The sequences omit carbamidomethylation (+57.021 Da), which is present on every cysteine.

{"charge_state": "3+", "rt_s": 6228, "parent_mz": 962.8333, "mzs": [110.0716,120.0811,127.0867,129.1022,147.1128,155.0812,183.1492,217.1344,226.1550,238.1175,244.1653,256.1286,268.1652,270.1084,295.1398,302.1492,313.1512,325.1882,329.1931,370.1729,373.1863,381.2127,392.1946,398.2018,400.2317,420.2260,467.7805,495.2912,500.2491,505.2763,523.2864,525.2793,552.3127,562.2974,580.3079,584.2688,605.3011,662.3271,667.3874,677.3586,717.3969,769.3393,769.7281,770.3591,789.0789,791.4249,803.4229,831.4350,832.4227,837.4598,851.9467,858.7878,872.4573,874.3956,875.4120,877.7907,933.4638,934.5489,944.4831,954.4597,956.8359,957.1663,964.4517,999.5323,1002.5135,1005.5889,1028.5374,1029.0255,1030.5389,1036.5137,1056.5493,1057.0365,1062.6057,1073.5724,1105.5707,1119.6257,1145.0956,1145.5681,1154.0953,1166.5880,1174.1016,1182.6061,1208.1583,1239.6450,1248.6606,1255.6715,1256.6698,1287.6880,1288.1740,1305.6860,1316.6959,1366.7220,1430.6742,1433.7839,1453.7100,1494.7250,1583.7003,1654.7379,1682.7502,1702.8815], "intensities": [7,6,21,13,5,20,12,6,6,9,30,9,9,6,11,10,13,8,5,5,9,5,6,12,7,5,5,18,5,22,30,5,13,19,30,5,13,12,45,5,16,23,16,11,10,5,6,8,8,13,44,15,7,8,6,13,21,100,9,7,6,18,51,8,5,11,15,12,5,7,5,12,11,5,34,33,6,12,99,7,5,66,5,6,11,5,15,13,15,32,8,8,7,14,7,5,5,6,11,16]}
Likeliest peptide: GPTGPIGPPGPAGQPGDKGEGGAPGLPGIAGPR
Match probability: 99%
Calculated monoisotopic mass: 2885.4784 Da; Share of listed intensity explained: 67%; Bonds covered: 22 of 32; Observed mass: 2885.478 Da
Fragment annotation: {"329.1931": "y3", "400.2317": "y4", "667.3874": "y7", "934.5489": "y10", "467.7805": "y10^2", "1005.5889": "y11", "1062.6057": "y12", "1119.6257": "y13", "1248.6606": "y14", "1305.6860": "y15", "1433.7839": "y16", "717.3969": "y16^2", "803.4229": "y18^2", "1702.8815": "y19", "851.9467": "y19^2", "944.4831": "y21^2", "1028.5374": "y23^2", "1057.0365": "y24^2", "1105.5707": "y25^2", "1154.0953": "y26^2", "1182.6061": "y27^2", "1287.6880": "y29^2", "877.7907": "y30^3", "1366.7220": "y31^2", "155.0812": "b2", "256.1286": "b3", "313.1512": "b4", "523.2864": "b6", "580.3079": "b7", "677.3586": "b8", "831.4350": "b10", "999.5323": "b12", "1056.5493": "b13", "1453.7100": "b17", "1145.0956": "y26-H2O^2", "1145.5681": "y26-NH3^2", "1174.1016": "y27-NH3^2", "238.1175": "b3-H2O", "295.1398": "b4-H2O", "392.1946": "b5-H2O", "505.2763": "b6-H2O", "562.2974": "b7-H2O", "1166.5880": "b14-H2O", "127.0867": "a2", "495.2912": "a6", "552.3127": "a7", "956.8359": "prec-H2O^3", "957.1663": "prec-NH3^3", "268.1652": "internal GPI", "270.1084": "internal PGD", "325.1882": "internal GPIG", "398.2018": "internal PGDK", "420.2260": "internal PPGPA", "584.2688": "internal PGDKGE"}

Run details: The origin of the sample is Homo sapiens. Sample conditions: material: cultured cells; method: SILAC triplex (light, medium, heavy), Q Exactive HCD DDA; mixed cell types: embryonic stem cells, embryonic stem cell-derived MSC, bone marrow-derived MSC; extract: nuclear protein fraction; fraction: 6. Protease: trypsin. Which fragmentation method? HCD.